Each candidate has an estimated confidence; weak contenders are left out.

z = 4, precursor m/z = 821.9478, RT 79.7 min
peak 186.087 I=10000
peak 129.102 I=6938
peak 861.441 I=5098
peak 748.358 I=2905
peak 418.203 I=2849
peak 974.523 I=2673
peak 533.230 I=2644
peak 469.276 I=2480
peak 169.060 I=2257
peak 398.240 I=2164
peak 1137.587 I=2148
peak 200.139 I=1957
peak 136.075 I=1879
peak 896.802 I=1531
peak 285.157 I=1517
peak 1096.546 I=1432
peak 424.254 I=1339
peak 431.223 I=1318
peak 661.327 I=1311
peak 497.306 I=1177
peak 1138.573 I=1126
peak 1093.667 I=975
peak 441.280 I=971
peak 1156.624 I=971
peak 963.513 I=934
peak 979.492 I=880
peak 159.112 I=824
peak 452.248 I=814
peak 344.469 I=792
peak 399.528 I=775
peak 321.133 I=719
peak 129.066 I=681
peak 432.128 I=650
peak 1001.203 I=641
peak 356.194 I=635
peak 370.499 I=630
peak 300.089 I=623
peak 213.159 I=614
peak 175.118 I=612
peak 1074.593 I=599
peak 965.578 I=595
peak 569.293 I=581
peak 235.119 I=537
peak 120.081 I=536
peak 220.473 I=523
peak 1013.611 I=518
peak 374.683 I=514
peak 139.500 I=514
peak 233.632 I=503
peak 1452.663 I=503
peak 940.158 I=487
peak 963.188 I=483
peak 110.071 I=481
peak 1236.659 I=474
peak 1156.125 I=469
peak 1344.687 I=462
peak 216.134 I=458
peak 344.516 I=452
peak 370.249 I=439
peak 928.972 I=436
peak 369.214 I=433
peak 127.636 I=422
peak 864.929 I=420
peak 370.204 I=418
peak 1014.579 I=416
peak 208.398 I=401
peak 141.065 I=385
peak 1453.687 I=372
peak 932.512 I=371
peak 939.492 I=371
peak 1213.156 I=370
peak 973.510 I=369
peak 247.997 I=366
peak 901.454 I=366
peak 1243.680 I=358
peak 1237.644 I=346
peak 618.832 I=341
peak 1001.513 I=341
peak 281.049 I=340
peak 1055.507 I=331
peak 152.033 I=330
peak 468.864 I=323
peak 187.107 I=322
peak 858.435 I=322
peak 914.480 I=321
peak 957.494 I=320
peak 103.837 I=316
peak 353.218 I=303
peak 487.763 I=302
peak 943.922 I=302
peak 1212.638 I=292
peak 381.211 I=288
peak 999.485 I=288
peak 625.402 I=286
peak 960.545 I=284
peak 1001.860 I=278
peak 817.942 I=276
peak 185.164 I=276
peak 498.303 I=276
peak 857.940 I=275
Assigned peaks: y1 +R 175.118, y4 +EGG 418.203, y5 +D 533.230, y6 +K 661.327, y7 +S 748.358, y7++ 374.683, y8 +L 861.441, y8++ 431.223, y9 +I 974.523, y9++ 487.763, y10 +Y 1137.587, y10++ 569.293, y11 +V 1236.659, y11++ 618.832, y15++ 864.929, y16++ +K 928.972, y17++ +T 979.492, y19++ +PH 1096.546, y24++ 1344.687, y24+++ 896.802, y25+++ +K 939.492, y26+++ +A 963.188, b2 +GQ 186.087, b3 +V 285.157, b4 +L 398.240, b5 +A 469.276, b10 965.578, b11 +K 1093.667, b18++ 960.545, b20++ +EV 1074.593, b21++ +Y 1156.125, y9-NH3 957.494, b2-NH3 169.060, b4-NH3 381.211, b5-NH3 452.248, a5 441.280, VL-CO internal 185.164, AK internal 200.139, VL internal 213.159, SK internal 216.134, PH internal 235.119, PGTI internal 369.214, PGTIK internal 497.306, imm(H) 110.071, imm(F) 120.081, imm(Y) 136.075, b21++ 13C 1156.624
Possible peptides:
1) GQVLAKPGTIKPHTKFESEVYILSKDEGGR, 99%
Modifications: none
Elemental formula: C147H238N40O45
Error: +1.7 ppm
Explained intensity: 66%

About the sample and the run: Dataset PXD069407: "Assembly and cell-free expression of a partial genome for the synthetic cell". PURE reactions (37 °C, 16 h) digested overnight with trypsin in ammonium bicarbonate; nano-LC C18 (50 cm, 105 min gradient) on Q Exactive Plus, data-dependent top-10 HCD. Conditions of this sample: material: cell-free expression reaction (PURE system); time: 16 h at 37 °C; extract: tryptic digest. The digest was prepared with trypsin.